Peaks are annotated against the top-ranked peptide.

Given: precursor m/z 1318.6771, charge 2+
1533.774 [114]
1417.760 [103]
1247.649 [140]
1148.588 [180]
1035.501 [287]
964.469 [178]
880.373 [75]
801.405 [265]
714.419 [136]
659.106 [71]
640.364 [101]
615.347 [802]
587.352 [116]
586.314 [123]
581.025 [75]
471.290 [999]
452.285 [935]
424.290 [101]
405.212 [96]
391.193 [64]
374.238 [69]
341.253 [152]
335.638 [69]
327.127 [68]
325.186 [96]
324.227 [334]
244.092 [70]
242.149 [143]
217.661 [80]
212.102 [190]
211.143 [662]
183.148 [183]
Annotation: 374.238 -> y3 +NIK | 471.290 -> y4 +P | 586.314 -> y5 +D | 801.405 -> y7 +SQ | 964.469 -> y8 +Y | 1035.501 -> y9 +A | 1148.588 -> y10 +I | 1247.649 -> y11 +V | 1417.760 -> y13 +GL | 211.143 -> b2 +(+26)-IA | 324.227 -> b3 +L | 452.285 -> b4 +Q | 615.347 -> b5 +Y | 714.419 -> b6 +V | 183.148 -> a2 | 424.290 -> a4 | 587.352 -> a5 | 212.102 -> int PN | 242.149 -> int LQ | 244.092 -> int QD | 325.186 -> int PNI | 327.127 -> int DPN | 391.193 -> int QYV | 405.212 -> int LQY
Putative IDs:
1. (+26)-IALQYVQDFDGLVIAYSQDPNIK [0.90]
PTMs: an acetaldehyde adduct on the N-terminus; Theoretical neutral mass: 2635.3534 Da; Mass error: -5.2 ppm; Bonds covered: 14 of 22; Protein: Amidohydrolase (Fjoh_2449, A5FH47); Species: Flavobacterium johnsoniae; Observed mass: 2635.340 Da; Order not shown by the fragments: I1-A2, Q7-D10, G11-L12, S17-Q18, N21-K23

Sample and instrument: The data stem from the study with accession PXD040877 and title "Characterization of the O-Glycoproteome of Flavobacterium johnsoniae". Species: Flavobacterium johnsoniae UW101. Conditions of this sample: strain: UW101; material: soluble fraction; extract: SDS-PAGE gel bands, trypsin digest. Protein digestion was performed with trypsin. The experiment used Orbitrap Fusion Lumos as its mass spectrometer.